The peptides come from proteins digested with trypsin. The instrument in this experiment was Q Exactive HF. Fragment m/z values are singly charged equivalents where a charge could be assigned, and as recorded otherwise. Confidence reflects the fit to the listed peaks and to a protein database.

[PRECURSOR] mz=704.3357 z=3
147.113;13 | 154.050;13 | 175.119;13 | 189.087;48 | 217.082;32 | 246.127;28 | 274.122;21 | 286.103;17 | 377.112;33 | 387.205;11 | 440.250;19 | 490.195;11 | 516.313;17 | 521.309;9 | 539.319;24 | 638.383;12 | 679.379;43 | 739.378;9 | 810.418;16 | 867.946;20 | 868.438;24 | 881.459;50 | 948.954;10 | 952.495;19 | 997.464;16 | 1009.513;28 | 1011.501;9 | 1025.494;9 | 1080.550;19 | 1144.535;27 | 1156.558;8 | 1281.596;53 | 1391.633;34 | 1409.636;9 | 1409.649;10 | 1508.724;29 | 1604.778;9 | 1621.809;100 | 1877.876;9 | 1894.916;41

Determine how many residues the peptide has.
Residue count: 17.

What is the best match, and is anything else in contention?
SEC[+57.0215]ILVQHFEESMNFIK
Conf.: 0.99

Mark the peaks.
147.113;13 [y(1)] | 154.050;13 [unassigned] | 175.119;13 [unassigned] | 189.087;48 [a(2)] | 217.082;32 [b(2)] | 246.127;28 [internal-C[+57.0215]I-CO] | 274.122;21 [internal-C[+57.0215]I] | 286.103;17 [unassigned] | 377.112;33 [b(3)] | 387.205;11 [internal-C[+57.0215]IL] | 440.250;19 [unassigned] | 490.195;11 [b(4)] | 516.313;17 [unassigned] | 521.309;9 [y(4)] | 539.319;24 [unassigned] | 638.383;12 [unassigned] | 679.379;43 [unassigned] | 739.378;9 [y(6)] | 810.418;16 [unassigned] | 867.946;20 [y(14)^2+] | 868.438;24 [unassigned] | 881.459;50 [unassigned] | 948.954;10 [unassigned] | 952.495;19 [unassigned] | 997.464;16 [y(8)] | 1009.513;28 [unassigned] | 1011.501;9 [unassigned] | 1025.494;9 [unassigned] | 1080.550;19 [unassigned] | 1144.535;27 [y(9)] | 1156.558;8 [unassigned] | 1281.596;53 [y(10)] | 1391.633;34 [y(11)-H2O] | 1409.636;9 [unassigned] | 1409.649;10 [y(11)] | 1508.724;29 [y(12)] | 1604.778;9 [y(13)-NH3] | 1621.809;100 [y(13)] | 1877.876;9 [y(15)-NH3] | 1894.916;41 [y(15)]

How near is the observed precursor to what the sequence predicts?
Since the calculated m/z is 704.3361, the error works out to -0.5 ppm.

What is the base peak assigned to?
The signal at m/z 1621.809 corresponds to y(13), namely the last 13 residues (LVQHFEESMNFIK), charge 1+.